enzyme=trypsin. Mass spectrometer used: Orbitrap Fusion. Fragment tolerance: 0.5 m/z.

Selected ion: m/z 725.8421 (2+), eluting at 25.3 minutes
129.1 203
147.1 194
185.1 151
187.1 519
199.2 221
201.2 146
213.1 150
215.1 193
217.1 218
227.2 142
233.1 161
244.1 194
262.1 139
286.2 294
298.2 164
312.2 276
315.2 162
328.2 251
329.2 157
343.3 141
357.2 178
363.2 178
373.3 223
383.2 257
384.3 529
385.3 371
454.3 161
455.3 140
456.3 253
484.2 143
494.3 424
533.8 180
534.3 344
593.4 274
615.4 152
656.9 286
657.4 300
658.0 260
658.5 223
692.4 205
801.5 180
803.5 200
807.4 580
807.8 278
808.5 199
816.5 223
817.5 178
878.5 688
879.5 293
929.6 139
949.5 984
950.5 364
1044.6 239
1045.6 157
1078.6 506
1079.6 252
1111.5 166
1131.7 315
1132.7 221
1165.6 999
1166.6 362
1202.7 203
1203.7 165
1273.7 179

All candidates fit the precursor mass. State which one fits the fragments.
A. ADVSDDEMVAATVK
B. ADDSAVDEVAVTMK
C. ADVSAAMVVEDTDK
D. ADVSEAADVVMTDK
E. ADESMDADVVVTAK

D. The b and y ions that match come to 6 for A, 3 for B, 8 for C, 14 for D and 4 for E.

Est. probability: 99%
Fragment ions: [(1165.6, "y11"), (949.5, "y9"), (878.5, "y8"), (807.4, "y7"), (187.1, "b2"), (1078.6, "y10"), (494.3, "y4"), (950.5, "y9 M+1"), (1166.6, "y11 M+1"), (286.2, "b3"), (879.5, "y8 M+1"), (593.4, "y5"), (1079.6, "y10 M+1"), (373.3, "b4"), (692.4, "y6"), (129.1, "y1-H2O"), (147.1, "y1"), (363.2, "y3"), (484.2, "b5-H2O"), (262.1, "y2")]